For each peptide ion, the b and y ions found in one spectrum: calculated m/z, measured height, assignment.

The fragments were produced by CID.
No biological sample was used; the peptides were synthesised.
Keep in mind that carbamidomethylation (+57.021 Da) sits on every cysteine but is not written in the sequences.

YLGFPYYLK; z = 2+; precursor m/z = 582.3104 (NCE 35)
```text
887.466/999 "y7"
683.376/479 "y5"
277.155/214 "b2"
481.245/160 "b4"
830.445/63 "y6"
334.176/62 "b3"
1000.550/34 "y8"
1017.508/24 "b8"
904.424/18 "b7"
500.779/13 "y8 2+"
741.361/11 "b6"
423.260/10 "y3"
260.197/8 "y2"
342.192/5 "y5 2+"
415.726/2 "y6 2+"
444.237/2 "y7 2+"
586.324/1 "y4"
```

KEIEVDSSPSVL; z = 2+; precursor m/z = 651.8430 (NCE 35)
```text
586.296/999 "b11 2+"
599.340/771 "b5"
888.431/639 "b8"
415.255/535 "y4"
704.346/366 "y7"
1072.516/227 "b10"
536.761/191 "b10 2+"
801.399/191 "b7"
714.367/172 "b6"
502.287/163 "y5"
500.271/154 "b4"
1171.584/122 "b11"
803.415/114 "y8"
371.229/105 "b3"
589.319/79 "y6"
932.457/75 "y9"
231.170/53 "y2"
258.145/20 "b2"
1045.541/17 "y10"
493.245/14 "b9 2+"
985.484/12 "b9"
318.202/12 "y3"
444.719/4 "b8 2+"
1174.584/2 "y11"
401.203/1 "b7 2+"
```

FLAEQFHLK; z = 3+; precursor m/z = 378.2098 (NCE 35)
```text
436.735/999 "y7 2+"
437.216/999 "b7 2+"
493.277/176 "y8 2+"
493.758/176 "b8 2+"
261.160/100 "b2"
672.383/29 "y5"
401.216/19 "y6 2+"
544.324/14 "y4"
260.197/14 "y2"
336.695/11 "y5 2+"
397.256/7 "y3"
332.197/6 "b3"
801.425/5 "y6"
147.113/5 "y1"
461.239/3 "b4"
589.298/2 "b5"
272.666/1 "y4 2+"
199.132/1 "y3 2+"
873.425/1 "b7"
872.462/1 "y7"
736.366/1 "b6"
```

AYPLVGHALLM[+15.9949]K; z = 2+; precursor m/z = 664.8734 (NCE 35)
```text
547.823/999 "y10 2+"
785.434/152 "y7"
1094.639/71 "y10"
884.502/64 "y8"
601.334/60 "b6"
544.313/37 "b5"
728.412/31 "y6"
591.353/29 "y5"
629.355/26 "y11 2+"
1035.599/24 "b10"
520.316/23 "y4"
445.245/23 "b4"
922.515/22 "b9"
407.232/21 "y3"
442.755/17 "y8 2+"
294.148/17 "y2"
997.586/17 "y9"
332.160/16 "b3"
738.393/16 "b7"
809.430/16 "b8"
1182.634/14 "b11"
499.297/10 "y9 2+"
235.108/9 "b2"
518.303/4 "b10 2+"
405.219/3 "b8 2+"
393.221/1 "y7 2+"
364.710/1 "y6 2+"
461.761/1 "b9 2+"
369.700/1 "b7 2+"
```

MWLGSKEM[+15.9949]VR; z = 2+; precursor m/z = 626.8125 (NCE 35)
```text
822.414/999 "y7"
468.253/692 "y8 2+"
935.498/669 "y8"
318.127/473 "b2"
561.292/471 "y9 2+"
550.265/303 "y4"
765.392/241 "y6"
678.360/178 "y5"
431.211/147 "b3"
488.233/97 "b4"
832.402/87 "b7"
575.265/78 "b5"
1078.506/74 "b9"
703.360/70 "b6"
411.711/69 "y7 2+"
421.223/65 "y3"
383.200/54 "y6 2+"
1121.577/37 "y9"
490.222/34 "b8 2+"
979.438/25 "b8"
352.183/19 "b6 2+"
274.187/18 "y2"
416.705/3 "b7 2+"
175.119/1 "y1"
```

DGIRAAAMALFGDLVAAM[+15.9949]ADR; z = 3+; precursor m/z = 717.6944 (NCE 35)
```text
650.293/999 "y6"
701.861/949 "b14 2+"
579.255/929 "y5"
751.395/839 "b15 2+"
786.393/697 "b8"
786.914/697 "b16 2+"
749.361/582 "y7"
645.319/553 "b13 2+"
822.432/541 "b17 2+"
931.469/477 "b19 2+"
508.218/461 "y4"
895.950/373 "b18 2+"
988.982/268 "b20 2+"
970.514/264 "b10"
559.295/194 "b11 2+"
1034.494/175 "y10"
655.352/171 "b7"
361.183/140 "y3"
485.761/135 "b10 2+"
990.014/134 "y19 2+"
290.131/133 "y5 2+"
290.146/133 "y2"
857.430/133 "b9"
862.445/126 "y8"
587.805/119 "b12 2+"
977.472/96 "y9"
647.827/84 "y12 2+"
517.750/76 "y10 2+"
429.219/75 "b9 2+"
933.472/71 "y18 2+"
1117.582/70 "b11"
683.345/57 "y13 2+"
591.285/53 "y11 2+"
1289.631/51 "b13"
784.384/46 "y15 2+"
1181.562/45 "y11"
489.240/45 "y9 2+"
584.315/43 "b6"
855.421/37 "y17 2+"
328.180/31 "b7 2+"
1174.604/30 "b12"
513.278/22 "b5"
375.184/20 "y7 2+"
1018.524/18 "y20 2+"
442.241/14 "b4"
286.140/9 "b3"
1402.715/8 "b14"
1501.783/7 "b15"
1365.683/5 "y13"
393.700/5 "b8 2+"
1643.857/4 "b17"
1572.820/3 "b16"
257.143/2 "b5 2+"
```